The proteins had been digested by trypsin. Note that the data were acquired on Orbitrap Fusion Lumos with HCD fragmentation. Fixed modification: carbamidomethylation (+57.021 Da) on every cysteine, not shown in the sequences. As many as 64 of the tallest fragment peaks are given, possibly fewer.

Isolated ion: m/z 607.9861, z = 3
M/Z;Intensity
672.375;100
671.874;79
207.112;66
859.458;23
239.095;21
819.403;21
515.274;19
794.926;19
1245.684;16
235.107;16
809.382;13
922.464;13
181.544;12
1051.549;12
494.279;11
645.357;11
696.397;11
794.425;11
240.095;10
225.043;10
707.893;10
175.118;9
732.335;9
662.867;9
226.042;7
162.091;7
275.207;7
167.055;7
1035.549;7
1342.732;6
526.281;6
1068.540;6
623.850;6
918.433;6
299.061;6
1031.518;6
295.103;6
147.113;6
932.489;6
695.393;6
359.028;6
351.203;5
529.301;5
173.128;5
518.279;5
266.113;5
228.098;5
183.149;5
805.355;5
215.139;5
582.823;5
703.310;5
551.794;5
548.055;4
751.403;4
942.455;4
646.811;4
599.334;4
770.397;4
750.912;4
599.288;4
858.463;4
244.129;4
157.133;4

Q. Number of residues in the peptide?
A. Peptide length = 17 residues.

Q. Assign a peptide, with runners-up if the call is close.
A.
1. SFSSAPPLILTCSADKK, 0.99

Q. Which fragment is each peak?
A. y1 (147.113) | y2 (275.207) | y7 (809.382) | y8 (922.464) | y9 (1035.549) | y9^2 (518.279) | y11 (1245.684) | y12 (1342.732) | y12^2 (671.874) | y14^2 (750.912) | y15^2 (794.425) | b2 (235.107) | y12-H2O^2 (662.867) | a2 (207.112) | y12^2 M+1 (672.375) | y15^2 M+1 (794.926)

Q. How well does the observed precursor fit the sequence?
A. Error in ppm: +1.2 (calculated m/z 607.9854).